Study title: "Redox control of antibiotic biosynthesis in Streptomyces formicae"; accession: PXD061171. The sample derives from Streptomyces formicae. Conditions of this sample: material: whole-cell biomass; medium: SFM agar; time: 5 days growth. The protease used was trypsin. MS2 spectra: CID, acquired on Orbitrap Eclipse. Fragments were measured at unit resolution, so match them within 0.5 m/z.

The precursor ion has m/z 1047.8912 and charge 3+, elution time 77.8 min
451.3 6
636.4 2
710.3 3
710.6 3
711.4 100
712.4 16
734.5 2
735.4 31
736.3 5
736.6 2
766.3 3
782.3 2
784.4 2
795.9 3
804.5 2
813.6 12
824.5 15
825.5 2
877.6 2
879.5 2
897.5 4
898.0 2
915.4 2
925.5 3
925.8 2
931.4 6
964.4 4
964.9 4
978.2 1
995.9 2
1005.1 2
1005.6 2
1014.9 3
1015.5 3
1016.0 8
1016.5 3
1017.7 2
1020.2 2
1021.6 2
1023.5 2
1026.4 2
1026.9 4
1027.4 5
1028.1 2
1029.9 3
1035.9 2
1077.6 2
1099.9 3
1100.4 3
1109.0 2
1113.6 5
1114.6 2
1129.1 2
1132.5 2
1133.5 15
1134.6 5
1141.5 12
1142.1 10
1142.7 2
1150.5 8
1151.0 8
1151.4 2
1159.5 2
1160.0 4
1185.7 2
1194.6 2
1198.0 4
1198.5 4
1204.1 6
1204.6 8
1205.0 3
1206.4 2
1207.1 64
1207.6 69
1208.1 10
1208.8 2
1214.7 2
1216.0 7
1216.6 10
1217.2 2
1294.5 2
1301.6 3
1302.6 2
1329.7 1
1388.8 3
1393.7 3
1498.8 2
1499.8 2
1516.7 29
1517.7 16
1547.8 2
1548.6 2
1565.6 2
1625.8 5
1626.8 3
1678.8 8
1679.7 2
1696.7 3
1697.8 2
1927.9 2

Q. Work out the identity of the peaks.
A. 451.3 y1 +K(+304.21), 711.4 y3 +PY, 824.5 y4 +L, 925.5 y5 +T, 1113.6 y7 +ST, 1214.7 y8 +T, 1625.8 y11 +PQW, 813.6 y11²⁺, 1005.1 y15²⁺, 1204.1 y19²⁺, 735.4 b4, 931.4 b6 +PV, 1133.5 b8 +SD, 1301.6 b10 +PA, 1388.8 b11 +S, 1516.7 b12 +Q, 1927.9 b15 +PQW, 964.4 b15²⁺, 1014.9 b16²⁺ +T, 1216.6 b20²⁺, 1150.5 b19-H2O²⁺, 1207.6 b20-H2O²⁺, 712.4 y3+i, 736.3 b4+i, 825.5 y4+i, 1114.6 y7+i, 1134.6 b8+i, 1302.6 b10+i, 1517.7 b12+i, 1626.8 y11+i

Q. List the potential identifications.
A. {"(+304.21)-TETVPVSDPASQPQWTSTTLPYK(+304.21)": "very strong"}

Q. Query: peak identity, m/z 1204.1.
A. At m/z 1204.1: y19²⁺, corresponding to the last 19 residues (PVSDPASQPQWTSTTLPYK), charge 2+.